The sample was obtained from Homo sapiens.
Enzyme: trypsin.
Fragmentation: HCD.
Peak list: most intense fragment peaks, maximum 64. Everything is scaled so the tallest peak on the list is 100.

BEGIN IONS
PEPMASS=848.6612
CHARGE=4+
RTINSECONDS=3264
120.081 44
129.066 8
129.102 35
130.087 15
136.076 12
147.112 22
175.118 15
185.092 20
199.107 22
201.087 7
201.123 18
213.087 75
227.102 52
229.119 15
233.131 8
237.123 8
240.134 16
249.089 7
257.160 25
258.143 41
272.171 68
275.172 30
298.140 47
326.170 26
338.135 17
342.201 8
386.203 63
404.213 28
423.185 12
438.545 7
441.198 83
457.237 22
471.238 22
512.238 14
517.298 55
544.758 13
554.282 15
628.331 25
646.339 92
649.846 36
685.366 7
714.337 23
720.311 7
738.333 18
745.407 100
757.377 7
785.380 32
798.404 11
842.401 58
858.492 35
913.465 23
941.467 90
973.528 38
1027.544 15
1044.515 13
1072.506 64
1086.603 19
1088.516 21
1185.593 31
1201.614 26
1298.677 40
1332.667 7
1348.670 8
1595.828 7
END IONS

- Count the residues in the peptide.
  Its length is 30 residues.

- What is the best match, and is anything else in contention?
  AERDELAGVMIFSTM(+15.99)EPEAPDLDLVEIEQK (probable, 95%)

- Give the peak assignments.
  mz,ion
120.08,immonium F
129.07,int AG
129.10,y1-18
130.09,y1-17
147.11,y1
185.09,int PD-28
199.11,int EP-28
201.09,b2
201.12,int DL-28
213.09,int PD
227.10,int EP
229.12,int DL
249.09,int TM(+15.99)
257.16,y2-18
258.14,y2-17
275.17,y2
298.14,int PEA
326.17,int PDL
342.20,int LDL
386.20,y3-18
404.21,y3
441.20,int PDLD
471.24,b9^2+
517.30,y4
554.28,int PDLDL
628.33,y5-18
646.34,y5
649.85,y11^2+
685.37,y12^2+
714.34,b6
745.41,y6
785.38,b7
798.40,y14^2+
842.40,b8
858.49,y7
941.47,b9
973.53,y8
1044.52,a10
1072.51,b10
1086.60,y9
1185.59,b11
1298.68,y11
1332.67,b12
1595.83,y14

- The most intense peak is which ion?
  mz=745.407; ion=y6; description=the last 6 residues (VEIEQK), charge 1+